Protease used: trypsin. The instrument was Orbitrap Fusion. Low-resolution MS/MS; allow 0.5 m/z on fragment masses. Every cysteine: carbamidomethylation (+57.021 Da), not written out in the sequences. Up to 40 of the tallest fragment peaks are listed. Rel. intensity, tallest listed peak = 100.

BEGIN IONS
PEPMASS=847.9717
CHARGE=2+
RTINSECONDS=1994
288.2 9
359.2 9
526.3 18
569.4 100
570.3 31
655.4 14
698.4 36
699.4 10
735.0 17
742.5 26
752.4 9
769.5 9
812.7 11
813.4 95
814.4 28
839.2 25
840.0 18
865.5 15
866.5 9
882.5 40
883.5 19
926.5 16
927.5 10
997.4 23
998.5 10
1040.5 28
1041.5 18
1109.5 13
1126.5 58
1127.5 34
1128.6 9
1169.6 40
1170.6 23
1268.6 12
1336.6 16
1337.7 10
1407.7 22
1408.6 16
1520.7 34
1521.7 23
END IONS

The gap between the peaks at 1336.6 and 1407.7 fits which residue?
Gap of 71.1 observed, consistent with residue mass 71.0 for alanine (A).

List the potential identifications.
LIEAVENIDEPLAIR
Posterior probability: 0.99

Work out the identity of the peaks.
288.2 (y2) | 359.2 (y3) | 526.3 (b5) | 569.4 (y5) | 570.3 (y5 M+1) | 655.4 (b6) | 698.4 (y6) | 699.4 (y6 M+1) | 735.0 (y13++) | 752.4 (b7-NH3) | 769.5 (b7) | 813.4 (y7) | 814.4 (y7 M+1) | 839.2 (precursor-H2O++) | 865.5 (b8-NH3) | 866.5 (b8-NH3 M+1) | 882.5 (b8) | 883.5 (b8 M+1) | 926.5 (y8) | 927.5 (y8 M+1) | 997.4 (b9) | 998.5 (b9 M+1) | 1040.5 (y9) | 1041.5 (y9 M+1) | 1109.5 (b10-NH3) | 1126.5 (b10) | 1127.5 (b10 M+1) | 1169.6 (y10) | 1170.6 (y10 M+1) | 1268.6 (y11) | 1336.6 (b12) | 1337.7 (b12 M+1) | 1407.7 (b13) | 1408.6 (b13 M+1) | 1520.7 (b14) | 1521.7 (b14 M+1)

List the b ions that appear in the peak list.
b5, b6, b7, b8, b9, b10, b12, b13 and b14.

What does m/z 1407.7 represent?
The ion at m/z 1407.7 is b13, corresponding to the first 13 residues (LIEAVENIDEPLA), charge 1+.

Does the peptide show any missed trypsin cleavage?
None.